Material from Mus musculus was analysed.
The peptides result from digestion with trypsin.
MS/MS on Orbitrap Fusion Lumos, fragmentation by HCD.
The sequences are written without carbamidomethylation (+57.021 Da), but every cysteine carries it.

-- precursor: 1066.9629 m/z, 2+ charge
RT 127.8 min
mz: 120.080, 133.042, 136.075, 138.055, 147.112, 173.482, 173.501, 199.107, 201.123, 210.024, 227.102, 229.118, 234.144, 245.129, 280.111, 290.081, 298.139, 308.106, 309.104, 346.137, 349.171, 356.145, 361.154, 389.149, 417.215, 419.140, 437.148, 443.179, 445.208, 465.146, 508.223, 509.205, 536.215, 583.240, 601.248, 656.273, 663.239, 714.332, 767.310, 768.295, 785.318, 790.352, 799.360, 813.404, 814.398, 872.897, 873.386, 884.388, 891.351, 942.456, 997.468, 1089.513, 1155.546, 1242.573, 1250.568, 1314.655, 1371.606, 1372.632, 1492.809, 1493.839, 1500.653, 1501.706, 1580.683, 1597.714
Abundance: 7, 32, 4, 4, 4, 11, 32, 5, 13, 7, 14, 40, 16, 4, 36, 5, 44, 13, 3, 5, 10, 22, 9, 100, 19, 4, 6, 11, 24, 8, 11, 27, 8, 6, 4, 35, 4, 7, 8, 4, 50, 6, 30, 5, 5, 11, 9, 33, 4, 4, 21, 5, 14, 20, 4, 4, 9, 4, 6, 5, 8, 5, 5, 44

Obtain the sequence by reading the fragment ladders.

The precursor is at m/z 1066.9629, its charge is 2+, and its neutral mass is 2131.911 Da.

Reading the y ions from the C-terminus, with water plus a proton (19.018) as the start:
y1 147.112: +128.094 = K
y2 234.144: +87.032 = S
y3 349.171: +115.027 = D
y4 509.205: +160.034 = C(+57.02)
y5 656.273: +147.068 = F
y6 785.318: +129.045 = E
y7 884.388: +99.070 = V
y8 997.468: +113.080 = L/I
y10 1155.546: +158.078 = possibly A + S, or G + T (order not shown)
y11 1242.573: +87.027 = S
y12 1371.606: +129.033 = E
y13 1500.653: +129.047 = E
y14 1597.714: +97.061 = P
MH+ minus the last y ion: 535.20 = a gap of unknown composition

b ions: N-terminus first, starting mass one proton (1.007):
b2 229.118: +228.111 = possibly D + L/I, or E + V, or M + P (order not shown)
b3 389.149: +160.031 = C(+57.02)
b4 536.215: +147.066 = F
b? 891.351: +355.136 = a gap of unknown composition

Reading, N- to C-terminus: [gap 228.111]CFPEES[gap 158.078]LVEFCDSK (unresolved stretches are given as masses). Each L may be isoleucine.

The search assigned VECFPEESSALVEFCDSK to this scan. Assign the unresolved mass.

VE accounts for the 228.111 gap (calc. 228.111).
SA accounts for the 158.078 gap (calc. 158.069).
The peptide's calculated mass is 2131.908 Da.

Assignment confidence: confident, 99%
Peak assignments:
m/z 147.112: y1 +K
m/z 234.144: y2 +S
m/z 349.171: y3 +D
m/z 509.205: y4 +C
m/z 656.273: y5 +F
m/z 785.318: y6 +E
m/z 884.388: y7 +V
m/z 997.468: y8 +L
m/z 1155.546: y10 +SA
m/z 1242.573: y11 +S
m/z 1371.606: y12 +E
m/z 1500.653: y13 +E
m/z 1597.714: y14 +P
m/z 799.360: y14^2
m/z 872.897: y15^2 +F
m/z 229.118: b2 +VE
m/z 389.149: b3 +C
m/z 536.215: b4 +F
m/z 891.351: b7 +PEE
m/z 767.310: y6-18
m/z 768.295: y6-17
m/z 1580.683: y14-17
m/z 790.352: y14-18^2
m/z 201.123: a2
m/z 361.154: a3
m/z 508.223: a4
m/z 199.107: internal-PE-28
m/z 227.102: internal-PE
m/z 245.129: internal-FP
m/z 280.111: internal-CF-28
m/z 290.081: internal-EC
m/z 308.106: internal-CF
m/z 356.145: internal-PEE
m/z 419.140: internal-ECF-18
m/z 437.148: internal-ECF
m/z 443.179: internal-PEES
m/z 601.248: internal-PEESSA
m/z 120.080: imm(F)
m/z 133.042: imm(C(cam))